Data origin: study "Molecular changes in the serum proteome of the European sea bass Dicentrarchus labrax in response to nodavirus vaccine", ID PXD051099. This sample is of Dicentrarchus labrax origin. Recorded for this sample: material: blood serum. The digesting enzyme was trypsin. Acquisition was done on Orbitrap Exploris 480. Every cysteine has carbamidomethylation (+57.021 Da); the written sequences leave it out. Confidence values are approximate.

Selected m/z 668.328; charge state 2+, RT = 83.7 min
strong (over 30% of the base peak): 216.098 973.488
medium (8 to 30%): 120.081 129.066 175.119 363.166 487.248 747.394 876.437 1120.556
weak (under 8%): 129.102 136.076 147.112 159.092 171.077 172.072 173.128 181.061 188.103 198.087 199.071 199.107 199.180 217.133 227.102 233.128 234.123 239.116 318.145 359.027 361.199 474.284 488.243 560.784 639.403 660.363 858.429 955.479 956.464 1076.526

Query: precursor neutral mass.
Neutral mass: 1334.641 Da; formula: (m/z − 1.00728) × 2.

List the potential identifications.
TNFPESWLWR
P(correct): 99%

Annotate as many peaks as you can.
973.488 → y7
216.098 → b2
876.437 → y6
747.394 → y5
120.081 → imm(F)
1120.556 → y8
487.248 → y7^2+
175.119 → y1
363.166 → b3
188.103 → a2
361.199 → y2
199.071 → b2-17
660.363 → y4
227.102 → internal PE
474.284 → y3
199.107 → internal PE-28
560.784 → y8^2+
956.464 → y7-17
198.087 → b2-18
159.092 → imm(W)
955.479 → y7-18
858.429 → y6-18

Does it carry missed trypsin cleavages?
No missed cleavages.

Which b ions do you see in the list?
b2 and b3.

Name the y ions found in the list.
y1, y2, y3, y4, y5, y6, y7 and y8.

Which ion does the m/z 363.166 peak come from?
The peak at m/z 363.166 is the ion b3, which here means the first 3 residues (TNF), charge 1+.